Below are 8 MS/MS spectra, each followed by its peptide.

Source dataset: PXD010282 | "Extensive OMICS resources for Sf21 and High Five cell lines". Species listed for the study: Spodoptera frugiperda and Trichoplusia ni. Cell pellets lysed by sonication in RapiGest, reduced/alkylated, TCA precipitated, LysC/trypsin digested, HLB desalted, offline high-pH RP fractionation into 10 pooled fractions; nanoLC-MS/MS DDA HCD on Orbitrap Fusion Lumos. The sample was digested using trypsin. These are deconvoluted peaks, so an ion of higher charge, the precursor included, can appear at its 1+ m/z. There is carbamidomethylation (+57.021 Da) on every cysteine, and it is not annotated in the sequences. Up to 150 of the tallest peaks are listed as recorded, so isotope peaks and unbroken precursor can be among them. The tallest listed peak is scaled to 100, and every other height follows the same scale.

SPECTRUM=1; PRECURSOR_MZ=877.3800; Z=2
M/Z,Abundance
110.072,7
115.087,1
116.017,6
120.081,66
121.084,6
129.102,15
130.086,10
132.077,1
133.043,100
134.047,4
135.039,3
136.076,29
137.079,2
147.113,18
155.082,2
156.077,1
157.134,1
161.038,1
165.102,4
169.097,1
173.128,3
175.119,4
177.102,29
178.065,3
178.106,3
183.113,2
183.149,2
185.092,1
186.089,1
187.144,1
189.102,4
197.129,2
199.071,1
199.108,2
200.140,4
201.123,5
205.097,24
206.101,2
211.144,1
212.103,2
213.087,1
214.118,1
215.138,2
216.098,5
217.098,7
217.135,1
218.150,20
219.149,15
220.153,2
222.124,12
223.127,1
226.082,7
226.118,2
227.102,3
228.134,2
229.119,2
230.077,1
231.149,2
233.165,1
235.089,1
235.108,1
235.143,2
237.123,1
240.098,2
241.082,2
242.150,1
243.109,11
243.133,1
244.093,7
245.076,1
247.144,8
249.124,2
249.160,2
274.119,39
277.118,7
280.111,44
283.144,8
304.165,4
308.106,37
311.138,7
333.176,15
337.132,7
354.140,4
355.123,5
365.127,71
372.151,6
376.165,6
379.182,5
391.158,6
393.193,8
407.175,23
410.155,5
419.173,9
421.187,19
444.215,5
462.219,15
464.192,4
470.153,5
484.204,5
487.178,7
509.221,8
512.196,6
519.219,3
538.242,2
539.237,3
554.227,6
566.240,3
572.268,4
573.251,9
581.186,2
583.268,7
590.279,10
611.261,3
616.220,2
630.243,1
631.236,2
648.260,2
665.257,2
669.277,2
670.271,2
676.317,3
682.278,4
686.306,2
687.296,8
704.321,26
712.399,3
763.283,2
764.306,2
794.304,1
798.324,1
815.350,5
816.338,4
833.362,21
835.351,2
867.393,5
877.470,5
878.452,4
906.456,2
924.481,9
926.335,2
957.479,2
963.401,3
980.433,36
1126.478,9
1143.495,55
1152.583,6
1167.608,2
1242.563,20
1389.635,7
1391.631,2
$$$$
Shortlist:
* GFCFVYFENQEDAK: near certain, 99%
Molecular formula: C80H108N18O25S
Intensity explained: 74%
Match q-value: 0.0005
Assigned peaks: {"147.11": "y1", "218.15": "y2", "333.18": "y3", "462.22": "y4", "590.28": "y5", "704.32": "y6", "833.36": "y7", "980.43": "y8", "1143.50": "y9", "1242.56": "y10", "1389.64": "y11", "205.10": "b2", "365.13": "b3", "512.20": "b4", "611.26": "b5", "129.10": "y1-H2O", "130.09": "y1-NH3", "200.14": "y2-H2O", "201.12": "y2-NH3", "572.27": "y5-H2O", "573.25": "y5-NH3", "686.31": "y6-H2O", "687.30": "y6-NH3", "815.35": "y7-H2O", "816.34": "y7-NH3", "963.40": "y8-NH3", "1126.48": "y9-NH3", "177.10": "a2", "337.13": "a3", "484.20": "a4", "583.27": "a5", "216.10": "internal EN-CO", "219.15": "internal FV-CO", "226.08": "internal EN-H2O", "243.11": "internal NQ", "244.09": "internal EN", "245.08": "internal ED", "247.14": "internal FV", "249.12": "internal FE-CO", "277.12": "internal FE", "280.11": "internal FC-CO", "283.14": "internal YF-CO", "308.11": "internal FC", "311.14": "internal YF", "354.14": "internal ENQ-H2O", "372.15": "internal ENQ", "391.16": "internal FEN", "407.18": "internal CFV", "487.18": "internal NQED", "519.22": "internal FENQ", "554.23": "internal YFEN", "120.08": "F immonium", "133.04": "C(cam) immonium", "136.08": "Y immonium", "121.08": "F immonium isotope", "134.05": "C(cam) immonium isotope", "137.08": "Y immonium isotope", "178.11": "a2 isotope", "206.10": "b2 isotope", "220.15": "internal FV-CO isotope"}

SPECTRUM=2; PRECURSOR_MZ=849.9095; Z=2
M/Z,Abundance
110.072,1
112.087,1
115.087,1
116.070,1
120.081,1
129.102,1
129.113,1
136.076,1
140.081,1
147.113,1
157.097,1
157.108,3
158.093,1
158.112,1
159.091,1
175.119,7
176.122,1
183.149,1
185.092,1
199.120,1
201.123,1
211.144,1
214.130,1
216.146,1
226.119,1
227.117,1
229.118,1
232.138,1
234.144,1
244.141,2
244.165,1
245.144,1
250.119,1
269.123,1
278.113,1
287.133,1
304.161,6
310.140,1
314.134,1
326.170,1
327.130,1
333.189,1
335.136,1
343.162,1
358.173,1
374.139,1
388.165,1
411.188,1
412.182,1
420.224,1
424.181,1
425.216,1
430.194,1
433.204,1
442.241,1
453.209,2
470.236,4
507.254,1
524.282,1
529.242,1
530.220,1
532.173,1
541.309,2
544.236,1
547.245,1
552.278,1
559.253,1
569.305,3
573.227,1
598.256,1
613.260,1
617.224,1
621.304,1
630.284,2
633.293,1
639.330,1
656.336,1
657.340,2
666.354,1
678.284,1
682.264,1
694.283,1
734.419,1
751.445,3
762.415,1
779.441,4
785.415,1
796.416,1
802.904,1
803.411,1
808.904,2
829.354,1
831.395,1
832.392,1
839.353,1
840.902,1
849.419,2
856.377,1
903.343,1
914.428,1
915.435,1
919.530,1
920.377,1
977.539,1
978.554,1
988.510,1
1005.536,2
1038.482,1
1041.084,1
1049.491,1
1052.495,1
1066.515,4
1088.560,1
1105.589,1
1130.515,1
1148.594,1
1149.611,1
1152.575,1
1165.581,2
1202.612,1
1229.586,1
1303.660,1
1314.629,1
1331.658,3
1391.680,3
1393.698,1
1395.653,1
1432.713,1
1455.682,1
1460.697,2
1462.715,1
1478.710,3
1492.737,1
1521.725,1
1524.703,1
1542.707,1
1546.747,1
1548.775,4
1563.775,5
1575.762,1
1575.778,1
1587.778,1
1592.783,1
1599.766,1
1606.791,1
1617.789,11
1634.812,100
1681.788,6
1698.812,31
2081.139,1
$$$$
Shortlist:
* RSPEVPIPEM[Oxidation]NEER: very likely, 90%
Molecular formula: C70H115N21O26S
Intensity explained: 39%
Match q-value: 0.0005
Assigned peaks: {"175.12": "y1", "304.16": "y2", "433.20": "y3", "547.25": "y4", "694.28": "y5", "920.38": "y7", "1130.52": "y9", "1229.59": "y10", "1455.68": "y12", "1542.71": "y13", "244.14": "b2", "470.24": "b4", "569.31": "b5", "666.35": "b6", "779.44": "b7", "1005.54": "b9", "1152.58": "b10", "1395.65": "b12", "1524.70": "b13", "157.11": "y1-H2O", "158.09": "y1-NH3", "287.13": "y2-NH3", "529.24": "y4-H2O", "530.22": "y4-NH3", "630.28": "y5-CH4SO", "856.38": "y7-CH4SO", "903.34": "y7-NH3", "1066.52": "y9-CH4SO", "1165.58": "y10-CH4SO", "1391.68": "y12-CH4SO", "1478.71": "y13-CH4SO", "227.12": "b2-NH3", "453.21": "b4-NH3", "552.28": "b5-NH3", "762.42": "b7-NH3", "988.51": "b9-NH3", "1202.61": "b11-CH4SO", "1331.66": "b12-CH4SO", "1460.70": "b13-CH4SO", "129.11": "a1", "216.15": "a2", "442.24": "a4", "541.31": "a5", "751.45": "a7", "977.54": "a9", "840.90": "prec-H2O++", "1698.81": "prec", "112.09": "R-NH3 immonium", "158.11": "y1-H2O isotope", "176.12": "y1 isotope", "245.14": "b2 isotope"}

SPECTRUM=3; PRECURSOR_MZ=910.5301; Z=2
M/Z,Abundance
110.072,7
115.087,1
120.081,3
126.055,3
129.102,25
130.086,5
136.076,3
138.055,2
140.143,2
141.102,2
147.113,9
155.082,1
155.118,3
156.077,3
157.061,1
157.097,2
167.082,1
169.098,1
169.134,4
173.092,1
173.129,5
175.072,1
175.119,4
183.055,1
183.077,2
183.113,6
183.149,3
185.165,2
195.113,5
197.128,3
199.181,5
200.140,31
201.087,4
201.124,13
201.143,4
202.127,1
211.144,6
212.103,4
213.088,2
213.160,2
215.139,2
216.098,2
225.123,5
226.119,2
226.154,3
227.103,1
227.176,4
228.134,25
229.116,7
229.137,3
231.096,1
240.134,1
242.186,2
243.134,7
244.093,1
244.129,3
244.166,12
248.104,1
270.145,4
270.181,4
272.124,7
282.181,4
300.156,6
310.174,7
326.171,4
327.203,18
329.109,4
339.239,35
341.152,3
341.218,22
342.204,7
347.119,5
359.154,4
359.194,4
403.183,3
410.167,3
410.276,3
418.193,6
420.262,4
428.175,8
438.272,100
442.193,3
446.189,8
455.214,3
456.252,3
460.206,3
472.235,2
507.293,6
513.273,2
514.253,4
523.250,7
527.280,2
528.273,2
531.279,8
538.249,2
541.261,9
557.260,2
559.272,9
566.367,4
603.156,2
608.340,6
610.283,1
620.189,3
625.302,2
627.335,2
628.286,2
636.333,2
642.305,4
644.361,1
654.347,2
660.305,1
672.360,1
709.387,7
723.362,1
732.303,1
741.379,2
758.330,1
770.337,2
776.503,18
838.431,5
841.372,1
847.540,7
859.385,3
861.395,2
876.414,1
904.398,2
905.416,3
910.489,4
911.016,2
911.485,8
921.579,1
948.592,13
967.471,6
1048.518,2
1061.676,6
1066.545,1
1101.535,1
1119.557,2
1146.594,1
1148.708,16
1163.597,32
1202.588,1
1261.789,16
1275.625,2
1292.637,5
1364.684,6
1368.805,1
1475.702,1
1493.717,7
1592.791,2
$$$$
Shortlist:
* LSSDGVLSITAPLKPPPK: near certain, 99%
Molecular formula: C83H142N20O25
Intensity explained: 47%
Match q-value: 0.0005
Assigned peaks: {"147.11": "y1", "244.17": "y2", "341.22": "y3", "438.27": "y4", "566.37": "y5", "776.50": "y7", "847.54": "y8", "948.59": "y9", "1061.68": "y10", "1148.71": "y11", "1261.79": "y12", "201.12": "b2", "403.18": "b4", "460.21": "b5", "559.27": "b6", "672.36": "b7", "129.10": "y1-H2O", "130.09": "y1-NH3", "226.15": "y2-H2O", "420.26": "y4-H2O", "183.11": "b2-H2O", "270.15": "b3-H2O", "442.19": "b5-H2O", "541.26": "b6-H2O", "654.35": "b7-H2O", "741.38": "b8-H2O", "173.13": "a2", "531.28": "a6", "644.36": "a7", "270.18": "internal GVL", "272.12": "internal DGV", "282.18": "internal APL", "339.24": "internal PLK", "347.12": "internal SSDG", "359.15": "internal SDGV", "410.28": "internal APLK", "202.13": "b2 isotope"}

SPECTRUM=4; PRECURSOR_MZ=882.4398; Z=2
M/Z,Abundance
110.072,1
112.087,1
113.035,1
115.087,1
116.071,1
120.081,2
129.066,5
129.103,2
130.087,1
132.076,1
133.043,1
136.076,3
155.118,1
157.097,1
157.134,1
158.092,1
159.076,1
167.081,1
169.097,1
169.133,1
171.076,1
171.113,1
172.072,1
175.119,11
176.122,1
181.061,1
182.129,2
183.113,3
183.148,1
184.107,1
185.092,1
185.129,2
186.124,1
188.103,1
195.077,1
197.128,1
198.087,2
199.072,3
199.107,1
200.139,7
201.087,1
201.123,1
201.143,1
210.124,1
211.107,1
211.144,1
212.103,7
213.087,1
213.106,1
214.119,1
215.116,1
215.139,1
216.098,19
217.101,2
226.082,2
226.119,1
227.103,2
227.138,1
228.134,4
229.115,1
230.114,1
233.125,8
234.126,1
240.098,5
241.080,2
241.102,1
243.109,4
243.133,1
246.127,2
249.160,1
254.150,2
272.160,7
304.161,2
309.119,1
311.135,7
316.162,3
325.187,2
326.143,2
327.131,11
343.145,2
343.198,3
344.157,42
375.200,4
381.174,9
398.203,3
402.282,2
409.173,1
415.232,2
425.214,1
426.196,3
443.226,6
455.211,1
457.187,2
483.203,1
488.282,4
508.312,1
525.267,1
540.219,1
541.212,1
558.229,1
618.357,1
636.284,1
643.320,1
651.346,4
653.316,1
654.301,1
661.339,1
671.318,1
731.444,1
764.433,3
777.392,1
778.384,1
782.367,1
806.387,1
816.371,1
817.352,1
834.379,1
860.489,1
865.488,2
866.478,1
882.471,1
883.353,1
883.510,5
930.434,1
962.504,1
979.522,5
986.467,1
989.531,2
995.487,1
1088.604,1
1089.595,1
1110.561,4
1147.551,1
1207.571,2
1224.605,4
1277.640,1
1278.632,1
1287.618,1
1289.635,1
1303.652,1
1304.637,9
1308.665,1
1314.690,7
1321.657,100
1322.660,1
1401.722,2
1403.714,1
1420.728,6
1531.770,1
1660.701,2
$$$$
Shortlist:
* TNQVPNMNTLYLAER: near certain, 99%
Molecular formula: C75H122N22O25S
Intensity explained: 67%
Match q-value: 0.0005
Assigned peaks: {"175.12": "y1", "304.16": "y2", "375.20": "y3", "488.28": "y4", "651.35": "y5", "764.43": "y6", "979.52": "y8", "1110.56": "y9", "1224.61": "y10", "1321.66": "y11", "661.34": "y11++", "1420.73": "y12", "216.10": "b2", "344.16": "b3", "443.23": "b4", "158.09": "y1-NH3", "1207.57": "y10-NH3", "1303.65": "y11-H2O", "1304.64": "y11-NH3", "1531.77": "y13-NH3", "198.09": "b2-H2O", "199.07": "b2-NH3", "326.14": "b3-H2O", "327.13": "b3-NH3", "425.21": "b4-H2O", "426.20": "b4-NH3", "188.10": "a2", "316.16": "a3", "415.23": "a4", "157.13": "internal LA-CO", "169.13": "internal VP-CO", "184.11": "internal PN-CO", "185.13": "internal LA", "197.13": "internal VP", "200.14": "internal QV-CO", "201.09": "internal AE", "212.10": "internal PN", "215.12": "internal NQ-CO", "215.14": "internal TL", "228.13": "internal QV", "243.11": "internal NQ", "325.19": "internal QVP", "343.15": "internal PNM", "457.19": "internal PNMN", "671.32": "internal PNMNTL", "112.09": "R-NH3 immonium", "136.08": "Y immonium", "176.12": "y1 isotope", "201.14": "internal QV-CO isotope", "213.11": "internal PN isotope", "217.10": "b2 isotope", "1322.66": "y11 isotope"}

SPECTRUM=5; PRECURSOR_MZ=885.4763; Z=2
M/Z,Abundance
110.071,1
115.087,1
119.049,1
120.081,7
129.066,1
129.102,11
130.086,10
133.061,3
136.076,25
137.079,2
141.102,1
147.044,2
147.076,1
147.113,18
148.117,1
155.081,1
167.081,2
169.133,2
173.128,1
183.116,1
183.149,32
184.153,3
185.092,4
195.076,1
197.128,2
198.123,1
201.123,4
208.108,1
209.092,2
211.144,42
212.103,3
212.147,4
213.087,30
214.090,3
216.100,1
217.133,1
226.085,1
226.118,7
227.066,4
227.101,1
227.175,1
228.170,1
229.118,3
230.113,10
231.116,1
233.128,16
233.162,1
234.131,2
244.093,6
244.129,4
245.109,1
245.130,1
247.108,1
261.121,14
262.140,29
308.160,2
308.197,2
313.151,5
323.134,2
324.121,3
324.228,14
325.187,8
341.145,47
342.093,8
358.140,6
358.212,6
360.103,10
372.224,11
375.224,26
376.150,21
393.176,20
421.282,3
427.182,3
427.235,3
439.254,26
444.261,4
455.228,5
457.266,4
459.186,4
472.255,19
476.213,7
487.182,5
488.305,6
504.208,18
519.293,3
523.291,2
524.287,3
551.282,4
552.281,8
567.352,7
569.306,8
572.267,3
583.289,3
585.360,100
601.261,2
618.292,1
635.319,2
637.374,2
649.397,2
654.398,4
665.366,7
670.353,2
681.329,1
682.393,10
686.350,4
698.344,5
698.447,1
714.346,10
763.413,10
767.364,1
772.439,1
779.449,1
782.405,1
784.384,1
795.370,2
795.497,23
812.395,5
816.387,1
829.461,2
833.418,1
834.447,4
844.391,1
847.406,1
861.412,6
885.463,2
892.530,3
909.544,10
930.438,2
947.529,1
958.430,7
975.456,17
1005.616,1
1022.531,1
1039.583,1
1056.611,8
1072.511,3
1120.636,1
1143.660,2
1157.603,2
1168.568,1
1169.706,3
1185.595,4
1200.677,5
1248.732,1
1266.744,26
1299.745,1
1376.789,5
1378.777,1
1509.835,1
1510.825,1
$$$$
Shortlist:
* YPDQPLFNPIPLLDK: near certain, 98%
Molecular formula: C85H128N18O23
Intensity explained: 76%
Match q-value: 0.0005
Assigned peaks: {"147.11": "y1", "262.14": "y2", "375.22": "y3", "488.31": "y4", "585.36": "y5", "698.45": "y6", "795.50": "y7", "909.54": "y8", "1056.61": "y9", "1266.74": "y11", "1509.84": "y13", "261.12": "b2", "376.15": "b3", "504.21": "b4", "601.26": "b5", "714.35": "b6", "861.41": "b7", "975.46": "b8", "1072.51": "b9", "1185.60": "b10", "129.10": "y1-H2O", "130.09": "y1-NH3", "244.13": "y2-H2O", "567.35": "y5-H2O", "1039.58": "y9-NH3", "1248.73": "y11-H2O", "1376.79": "y12-H2O", "358.14": "b3-H2O", "487.18": "b4-NH3", "844.39": "b7-NH3", "958.43": "b8-NH3", "1168.57": "b10-NH3", "233.13": "a2", "476.21": "a4", "686.35": "a6", "833.42": "a7", "1157.60": "a10", "183.15": "internal PL-CO", "185.09": "internal PD-CO", "198.12": "internal QP-CO", "201.12": "internal LD-CO", "211.14": "internal PL", "212.10": "internal NP", "213.09": "internal PD", "216.10": "internal DQ-CO", "226.12": "internal QP", "227.18": "internal LL", "229.12": "internal LD", "244.09": "internal DQ", "308.20": "internal PIP", "324.23": "internal IPL", "325.19": "internal NPI", "341.15": "internal PDQ", "358.21": "internal PLF", "421.28": "internal PIPL", "439.25": "internal PLLD", "472.26": "internal PLFN", "551.28": "internal PDQPL", "569.31": "internal PLFNP", "682.39": "internal PLFNPI", "120.08": "F immonium", "136.08": "Y immonium", "137.08": "Y immonium isotope", "148.12": "y1 isotope", "184.15": "internal PL-CO isotope", "212.15": "internal PL isotope", "214.09": "internal PD isotope", "234.13": "a2 isotope", "245.13": "y2-H2O isotope"}

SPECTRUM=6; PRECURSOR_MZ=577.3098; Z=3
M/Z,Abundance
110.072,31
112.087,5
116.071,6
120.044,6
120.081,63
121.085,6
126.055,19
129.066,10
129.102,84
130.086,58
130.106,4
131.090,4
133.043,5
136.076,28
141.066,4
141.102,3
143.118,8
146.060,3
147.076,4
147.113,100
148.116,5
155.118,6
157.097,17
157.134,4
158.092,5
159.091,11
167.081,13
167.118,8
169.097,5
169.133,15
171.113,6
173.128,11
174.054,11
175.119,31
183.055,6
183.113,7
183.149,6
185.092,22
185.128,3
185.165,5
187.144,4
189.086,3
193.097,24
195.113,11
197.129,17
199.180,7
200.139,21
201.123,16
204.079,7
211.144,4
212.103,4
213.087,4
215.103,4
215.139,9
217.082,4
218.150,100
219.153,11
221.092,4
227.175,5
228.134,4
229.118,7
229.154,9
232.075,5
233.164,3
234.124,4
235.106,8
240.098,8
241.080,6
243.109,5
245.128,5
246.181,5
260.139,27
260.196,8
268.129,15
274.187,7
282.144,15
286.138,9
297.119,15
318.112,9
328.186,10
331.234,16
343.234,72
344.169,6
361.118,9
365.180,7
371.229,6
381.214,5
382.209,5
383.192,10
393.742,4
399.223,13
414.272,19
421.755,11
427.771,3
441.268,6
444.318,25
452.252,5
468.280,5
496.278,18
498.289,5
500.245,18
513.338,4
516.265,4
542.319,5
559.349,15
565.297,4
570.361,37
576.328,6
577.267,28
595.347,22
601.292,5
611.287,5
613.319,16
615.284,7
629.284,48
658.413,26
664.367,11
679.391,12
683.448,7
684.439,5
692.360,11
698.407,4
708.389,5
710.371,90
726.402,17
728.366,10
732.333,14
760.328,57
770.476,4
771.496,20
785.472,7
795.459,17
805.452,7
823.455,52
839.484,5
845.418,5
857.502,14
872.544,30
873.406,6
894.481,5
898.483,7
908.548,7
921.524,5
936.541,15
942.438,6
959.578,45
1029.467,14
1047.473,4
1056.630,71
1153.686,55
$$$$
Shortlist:
* RDLDEMLSSLGVAPVK: near certain, 99%
Molecular formula: C74H128N20O25S
Intensity explained: 28%
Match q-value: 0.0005
Assigned peaks: {"147.11": "y1", "246.18": "y2", "343.23": "y3", "414.27": "y4", "513.34": "y5", "570.36": "y6", "683.45": "y7", "770.48": "y8", "857.50": "y9", "500.25": "b4", "629.28": "b5", "760.33": "b6", "873.41": "b7", "1047.47": "b9", "129.10": "y1-H2O", "130.09": "y1-NH3", "229.15": "y2-NH3", "839.48": "y9-H2O", "542.32": "y11-H2O++", "611.29": "b5-H2O", "942.44": "b8-H2O", "1029.47": "b9-H2O", "601.29": "a5", "732.33": "a6", "845.42": "a7", "228.13": "internal GVA", "112.09": "R-NH3 immonium", "130.11": "y1-H2O isotope", "131.09": "y1-NH3 isotope", "148.12": "y1 isotope"}

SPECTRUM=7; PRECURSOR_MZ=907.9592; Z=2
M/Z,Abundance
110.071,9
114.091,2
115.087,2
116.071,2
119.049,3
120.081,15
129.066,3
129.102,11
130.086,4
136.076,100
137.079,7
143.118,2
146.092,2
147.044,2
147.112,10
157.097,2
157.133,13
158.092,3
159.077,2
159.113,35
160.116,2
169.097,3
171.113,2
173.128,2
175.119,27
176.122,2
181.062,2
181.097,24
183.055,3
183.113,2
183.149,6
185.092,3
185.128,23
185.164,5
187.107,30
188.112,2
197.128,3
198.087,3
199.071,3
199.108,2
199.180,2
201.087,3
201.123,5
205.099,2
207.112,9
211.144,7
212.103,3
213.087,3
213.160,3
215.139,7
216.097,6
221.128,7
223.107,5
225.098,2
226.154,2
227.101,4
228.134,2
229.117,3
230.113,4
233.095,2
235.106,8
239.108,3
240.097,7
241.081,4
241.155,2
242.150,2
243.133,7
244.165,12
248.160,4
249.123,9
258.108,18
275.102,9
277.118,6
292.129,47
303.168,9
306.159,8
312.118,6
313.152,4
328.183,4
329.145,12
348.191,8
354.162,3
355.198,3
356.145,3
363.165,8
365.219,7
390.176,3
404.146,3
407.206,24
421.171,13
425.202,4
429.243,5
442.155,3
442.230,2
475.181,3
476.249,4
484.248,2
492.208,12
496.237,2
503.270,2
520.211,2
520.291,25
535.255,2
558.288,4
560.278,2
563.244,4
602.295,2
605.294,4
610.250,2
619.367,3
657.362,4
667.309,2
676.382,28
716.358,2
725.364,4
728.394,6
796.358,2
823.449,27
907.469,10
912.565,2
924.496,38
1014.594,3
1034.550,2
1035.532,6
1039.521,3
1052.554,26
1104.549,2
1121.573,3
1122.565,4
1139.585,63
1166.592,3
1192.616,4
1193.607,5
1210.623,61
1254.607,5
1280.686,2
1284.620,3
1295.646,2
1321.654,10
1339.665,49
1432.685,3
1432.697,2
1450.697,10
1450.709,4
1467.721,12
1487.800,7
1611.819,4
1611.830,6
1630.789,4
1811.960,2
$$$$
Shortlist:
* IAYQEASQTFGVITMR: near certain, 99%
Molecular formula: C80H127N21O25S
Intensity explained: 67%
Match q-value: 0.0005
Assigned peaks: {"175.12": "y1", "306.16": "y2", "407.21": "y3", "520.29": "y4", "676.38": "y6", "823.45": "y7", "924.50": "y8", "1052.55": "y9", "1139.59": "y10", "1210.62": "y11", "1339.67": "y12", "1467.72": "y13", "1630.79": "y14", "185.13": "b2", "348.19": "b3", "476.25": "b4", "605.29": "b5", "158.09": "y1-NH3", "390.18": "y3-NH3", "1034.55": "y9-H2O", "1035.53": "y9-NH3", "1121.57": "y10-H2O", "1122.57": "y10-NH3", "1192.62": "y11-H2O", "1193.61": "y11-NH3", "1321.65": "y12-H2O", "1450.70": "y13-NH3", "725.36": "y13-H2O++", "157.13": "a2", "129.10": "internal GV-CO", "157.10": "internal GV", "159.08": "internal AS", "185.16": "internal VI-CO", "197.13": "internal IT-H2O", "198.09": "internal SQ-H2O", "201.09": "internal EA", "205.10": "internal TM-CO", "207.11": "internal AY-CO", "212.10": "internal QT-H2O", "213.16": "internal VI", "215.14": "internal IT", "216.10": "internal SQ", "221.13": "internal TF-CO", "230.11": "internal QT", "233.10": "internal TM", "235.11": "internal AY", "240.10": "internal QE-H2O", "249.12": "internal TF", "258.11": "internal QE", "292.13": "internal YQ", "329.15": "internal QEA", "363.17": "internal AYQ", "421.17": "internal YQE", "492.21": "internal AYQE", "120.08": "F immonium", "136.08": "Y immonium", "137.08": "Y immonium isotope", "176.12": "y1 isotope"}

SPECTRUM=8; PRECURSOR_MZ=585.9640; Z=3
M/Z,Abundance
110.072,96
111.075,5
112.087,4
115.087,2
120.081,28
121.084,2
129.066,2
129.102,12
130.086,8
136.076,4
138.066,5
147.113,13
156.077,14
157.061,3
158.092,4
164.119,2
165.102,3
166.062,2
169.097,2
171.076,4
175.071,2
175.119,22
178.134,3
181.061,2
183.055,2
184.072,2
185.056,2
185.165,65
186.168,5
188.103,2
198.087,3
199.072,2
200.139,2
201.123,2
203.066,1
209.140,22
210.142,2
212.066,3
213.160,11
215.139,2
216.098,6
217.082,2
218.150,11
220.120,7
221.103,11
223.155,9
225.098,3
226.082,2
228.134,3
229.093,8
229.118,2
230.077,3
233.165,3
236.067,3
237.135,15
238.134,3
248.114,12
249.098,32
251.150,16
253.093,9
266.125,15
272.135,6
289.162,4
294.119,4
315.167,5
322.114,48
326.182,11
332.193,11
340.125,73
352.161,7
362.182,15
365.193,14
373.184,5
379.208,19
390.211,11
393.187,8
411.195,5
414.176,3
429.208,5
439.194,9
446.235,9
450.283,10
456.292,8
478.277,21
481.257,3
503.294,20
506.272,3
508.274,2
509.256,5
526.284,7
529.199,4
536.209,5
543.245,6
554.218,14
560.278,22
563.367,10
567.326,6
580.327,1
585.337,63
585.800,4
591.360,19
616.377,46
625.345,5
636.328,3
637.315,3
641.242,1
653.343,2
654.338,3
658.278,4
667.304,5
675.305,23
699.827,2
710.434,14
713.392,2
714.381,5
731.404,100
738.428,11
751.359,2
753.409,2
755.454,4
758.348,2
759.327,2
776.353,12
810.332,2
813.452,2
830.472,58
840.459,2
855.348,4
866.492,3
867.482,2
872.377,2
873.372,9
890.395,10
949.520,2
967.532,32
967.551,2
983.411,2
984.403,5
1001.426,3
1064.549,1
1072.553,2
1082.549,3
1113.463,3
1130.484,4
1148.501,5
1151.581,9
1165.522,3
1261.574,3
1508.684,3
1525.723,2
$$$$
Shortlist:
* LVQHLFQNTDNNNAK: near certain, 99%
Molecular formula: C75H118N24O25
Intensity explained: 35%
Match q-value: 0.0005
Assigned peaks: {"147.11": "y1", "218.15": "y2", "332.19": "y3", "446.24": "y4", "560.28": "y5", "675.31": "y6", "776.35": "y7", "890.40": "y8", "1165.52": "y10", "213.16": "b2", "478.28": "b4", "591.36": "b5", "738.43": "b6", "866.49": "b7", "129.10": "y1-H2O", "130.09": "y1-NH3", "200.14": "y2-H2O", "201.12": "y2-NH3", "315.17": "y3-NH3", "429.21": "y4-NH3", "658.28": "y6-NH3", "758.35": "y7-H2O", "759.33": "y7-NH3", "872.38": "y8-H2O", "873.37": "y8-NH3", "1001.43": "y9-NH3", "1148.50": "y10-NH3", "1261.57": "y11-NH3", "699.83": "y12-NH3++", "1525.72": "y13-H2O", "1064.55": "b9-NH3", "185.17": "a2", "450.28": "a4", "563.37": "a5", "710.43": "a6", "365.19": "internal VQH", "379.21": "internal QHL", "414.18": "internal NNNA", "110.07": "H immonium", "120.08": "F immonium", "111.08": "H immonium isotope", "121.08": "F immonium isotope", "186.17": "a2 isotope"}